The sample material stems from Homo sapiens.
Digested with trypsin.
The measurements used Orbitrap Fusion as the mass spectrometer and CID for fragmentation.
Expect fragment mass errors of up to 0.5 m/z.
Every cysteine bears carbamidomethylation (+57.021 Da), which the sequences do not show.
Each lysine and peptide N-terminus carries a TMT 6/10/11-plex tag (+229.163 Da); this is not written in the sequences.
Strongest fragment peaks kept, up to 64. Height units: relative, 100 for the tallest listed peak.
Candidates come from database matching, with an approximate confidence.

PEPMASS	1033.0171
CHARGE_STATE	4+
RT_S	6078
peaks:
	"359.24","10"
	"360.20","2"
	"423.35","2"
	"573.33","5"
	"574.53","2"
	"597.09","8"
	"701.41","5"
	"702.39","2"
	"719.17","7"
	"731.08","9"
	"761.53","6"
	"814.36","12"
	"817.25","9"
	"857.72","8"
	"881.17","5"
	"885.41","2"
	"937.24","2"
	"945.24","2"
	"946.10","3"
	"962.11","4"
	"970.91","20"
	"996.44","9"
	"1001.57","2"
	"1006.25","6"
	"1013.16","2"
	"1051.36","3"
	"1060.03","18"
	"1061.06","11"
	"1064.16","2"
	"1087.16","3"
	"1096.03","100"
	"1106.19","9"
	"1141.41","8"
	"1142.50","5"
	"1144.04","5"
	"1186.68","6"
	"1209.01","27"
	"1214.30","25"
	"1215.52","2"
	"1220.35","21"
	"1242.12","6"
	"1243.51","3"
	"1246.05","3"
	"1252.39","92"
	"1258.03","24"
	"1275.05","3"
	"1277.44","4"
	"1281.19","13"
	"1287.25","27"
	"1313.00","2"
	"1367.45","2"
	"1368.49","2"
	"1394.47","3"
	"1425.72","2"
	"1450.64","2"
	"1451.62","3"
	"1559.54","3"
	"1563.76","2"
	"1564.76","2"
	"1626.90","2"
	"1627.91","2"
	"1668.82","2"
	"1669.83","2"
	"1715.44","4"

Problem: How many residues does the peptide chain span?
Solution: 33 residues in total.

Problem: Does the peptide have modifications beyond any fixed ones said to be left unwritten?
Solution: Yes. What should be reported: oxidation on M8.

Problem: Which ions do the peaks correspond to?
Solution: 359.24 = y3 or b1 | 423.35 = b3^2 | 573.33 = y5 | 574.53 = y5 isotope | 597.09 = b6^2 | 701.41 = y6 | 702.39 = y6 isotope | 719.17 = b8^2 | 814.36 = y7 | 817.25 = b10^2 | 857.72 = y16^2 | 881.17 = b11^2 | 970.91 = y18^2 | 996.44 = b13^2 or y9-NH3 | 1006.25 = y19^2 | 1060.03 = b14^2 | 1096.03 = b15^2 | 1144.04 = b16^2 | 1209.01 = b17^2 | 1252.39 = b18^2 | 1258.03 = y32^3 | 1450.64 = b22^2 | 1626.90 = y15 | 1627.91 = y15 isotope

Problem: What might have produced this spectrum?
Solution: EKEPSYPM(ox)PVQETQAPESPGENSEQALQTLSPR (very high)

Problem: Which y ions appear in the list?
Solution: y5, y6, y7, y15, y16, y18, y19 and y32.

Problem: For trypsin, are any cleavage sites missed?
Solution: 1, namely after K2.

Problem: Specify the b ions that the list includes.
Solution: b3, b6, b8, b10, b11, b14, b15, b16, b17, b18 and b22.